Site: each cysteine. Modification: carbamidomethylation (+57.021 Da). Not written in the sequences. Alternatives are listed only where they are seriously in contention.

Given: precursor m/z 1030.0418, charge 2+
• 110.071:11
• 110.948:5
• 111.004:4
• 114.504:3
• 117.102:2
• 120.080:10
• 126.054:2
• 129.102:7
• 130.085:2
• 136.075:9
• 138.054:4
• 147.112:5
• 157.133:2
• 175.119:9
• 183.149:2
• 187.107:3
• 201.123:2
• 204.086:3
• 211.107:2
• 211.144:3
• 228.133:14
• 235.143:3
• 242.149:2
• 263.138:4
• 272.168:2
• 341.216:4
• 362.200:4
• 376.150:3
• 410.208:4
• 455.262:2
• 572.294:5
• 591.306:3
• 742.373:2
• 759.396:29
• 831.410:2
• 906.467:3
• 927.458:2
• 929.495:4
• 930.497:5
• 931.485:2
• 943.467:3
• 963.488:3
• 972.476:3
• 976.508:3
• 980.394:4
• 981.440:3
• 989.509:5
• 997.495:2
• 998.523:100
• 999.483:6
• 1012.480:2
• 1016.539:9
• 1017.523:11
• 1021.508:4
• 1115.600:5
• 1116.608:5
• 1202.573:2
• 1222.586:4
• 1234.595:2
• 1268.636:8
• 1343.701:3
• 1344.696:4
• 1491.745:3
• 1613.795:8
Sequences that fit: {"VQLN[+0.9840]LM[+15.9949]DLVSGIPATQSQK": "30%"}
Fragment assignments:
• 110.071:11 unknown
• 110.948:5 unknown
• 111.004:4 unknown
• 114.504:3 unknown
• 117.102:2 unknown
• 120.080:10 unknown
• 126.054:2 unknown
• 129.102:7 y1-H2O
• 130.085:2 y1-NH3
• 136.075:9 unknown
• 138.054:4 unknown
• 147.112:5 y1
• 157.133:2 unknown
• 175.119:9 unknown
• 183.149:2 internal IP-CO
• 187.107:3 internal VS
• 201.123:2 unknown
• 204.086:3 unknown
• 211.107:2 b2-NH3
• 211.144:3 internal IP
• 228.133:14 b2
• 235.143:3 unknown
• 242.149:2 internal QL
• 263.138:4 unknown
• 272.168:2 unknown
• 341.216:4 b3
• 362.200:4 y3
• 376.150:3 internal N[+0.9840]LM[+15.9949]
• 410.208:4 unknown
• 455.262:2 unknown
• 572.294:5 unknown
• 591.306:3 y5
• 742.373:2 y7-NH3
• 759.396:29 y7
• 831.410:2 unknown
• 906.467:3 unknown
• 927.458:2 unknown
• 929.495:4 y9
• 930.497:5 unknown
• 931.485:2 unknown
• 943.467:3 unknown
• 963.488:3 unknown
• 972.476:3 unknown
• 976.508:3 unknown
• 980.394:4 unknown
• 981.440:3 unknown
• 989.509:5 unknown
• 997.495:2 unknown
• 998.523:100 y10-H2O
• 999.483:6 unknown
• 1012.480:2 unknown
• 1016.539:9 y10
• 1017.523:11 unknown
• 1021.508:4 unknown
• 1115.600:5 y11
• 1116.608:5 y11 13C
• 1202.573:2 unknown
• 1222.586:4 unknown
• 1234.595:2 unknown
• 1268.636:8 unknown
• 1343.701:3 y13
• 1344.696:4 y13 13C
• 1491.745:3 unknown
• 1613.795:8 unknown

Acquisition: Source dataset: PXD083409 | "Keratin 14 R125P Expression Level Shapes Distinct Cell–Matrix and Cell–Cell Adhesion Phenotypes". Taxon: Homo sapiens. For digestion, trypsin was used. Recorded on Q Exactive HF.